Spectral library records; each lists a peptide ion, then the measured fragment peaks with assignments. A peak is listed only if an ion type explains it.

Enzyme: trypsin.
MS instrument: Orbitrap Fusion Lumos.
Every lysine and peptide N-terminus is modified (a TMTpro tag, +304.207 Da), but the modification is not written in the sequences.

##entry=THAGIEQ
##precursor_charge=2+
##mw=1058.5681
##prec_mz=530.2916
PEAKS
110.071/6(imm. H) 147.076/6(y1) 258.108/11(y2-H2O) 327.190/4(b4-H2O^2+) 336.193/100(b4^2+) 392.736/8(b5^2+) 406.262/14(b1) 457.256/11(b6^2+) 515.324/5(a2) 525.310/3(b2-H2O)
543.320/18(b2) 614.360/11(b3) 654.318/3(y6) 671.381/22(b4) 756.466/5(a5) 784.462/6(b5)
END
Estimated confidence: 0.98

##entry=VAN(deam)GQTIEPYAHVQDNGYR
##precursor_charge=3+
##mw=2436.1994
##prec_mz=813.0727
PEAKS
261.123/20(internal PY) 404.283/50(b1) 475.319/33(b2) 494.732/23(y8^2+) 509.246/60(y4) 530.253/19(y9^2+) 590.347/53(b3) 624.277/17(y5) 647.368/28(b4) 660.308/57(y11^2+)
715.826/20(y12-H2O^2+) 752.335/29(y6) 775.429/52(b5) 851.399/55(y7) 858.462/41(b6-H2O) 876.476/57(b6) 988.462/41(y8) 1059.501/18(y9) 1118.599/36(b8) 1319.614/100(y11)
END
Estimated confidence: 0.99

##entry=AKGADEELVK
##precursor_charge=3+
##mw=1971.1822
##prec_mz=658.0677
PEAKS
305.215/21(cleaved tag) 348.256/12(a1) 376.252/24(b1) 451.320/100(y1) 526.322/50(b5^2+) 550.388/30(y2) 590.846/10(b6^2+) 652.066/13(precursor-H2O^3+) 655.364/70(b7^2+) 663.474/16(y3)
711.908/51(b8^2+) 761.445/32(b9^2+) 792.519/10(y4) 798.978/9(y9^2+) 903.547/8(y5-H2O) 921.553/29(y5) 1036.589/10(y6) 1164.650/8(y8) 1422.815/16(b8) 1521.878/9(b9)
END
Estimated confidence: 0.99

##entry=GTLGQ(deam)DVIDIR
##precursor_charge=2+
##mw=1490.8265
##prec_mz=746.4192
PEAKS
175.119/10(y1) 201.123/1(internal ID-CO) 229.118/1(internal ID) 271.176/5(y2-NH3) 288.203/100(y2) 302.098/1(internal GQ(deam)D) 305.215/2(cleaved tag) 362.236/4(b1) 386.203/2(y3-NH3) 403.229/3(y3)
435.289/1(a2) 463.282/4(b2) 516.313/1(y4) 548.373/3(a3) 576.367/6(b3) 615.381/20(y5) 633.390/3(b4) 730.407/4(y6) 734.435/1(a5) 737.417/4(precursor-H2O^2+)
762.431/4(b5) 859.448/1(y7) 877.457/23(b6) 916.470/5(y8) 976.525/7(b7) 1029.555/2(y9) 1089.608/3(b8) 1130.601/2(y10) 1204.636/29(b9)
END
Estimated confidence: 0.99

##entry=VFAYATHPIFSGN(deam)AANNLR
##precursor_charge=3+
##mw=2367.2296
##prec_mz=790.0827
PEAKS
110.071/63(imm. H) 136.075/16(imm. Y) 183.149/24(internal PI-CO) 211.144/13(internal PI) 235.106/4(internal AY) 235.120/5(internal HP) 305.214/8(cleaved tag) 376.288/6(a1) 385.218/4(y3-NH3) 404.282/28(b1)
538.794/11(b7-H2O^2+) 547.802/16(b7^2+) 551.349/15(b2) 587.323/9(y5) 596.326/4(b8^2+) 622.387/48(b3) 637.827/5(y12^2+) 652.873/5(b9^2+) 658.362/98(y6) 697.351/11(y13-H2O^2+)
773.388/13(y7) 785.450/34(b4) 830.412/22(y8) 855.944/5(b13^2+) 856.487/53(b5) 917.443/39(y9) 929.540/7(a6) 939.524/36(b6-H2O) 957.535/68(b6) 1064.510/62(y10)
1066.600/4(a7) 1094.599/7(b7) 1177.591/20(y11) 1257.629/7(y12-NH3) 1274.646/100(y12) 1411.708/7(y13)
END
Estimated confidence: 0.99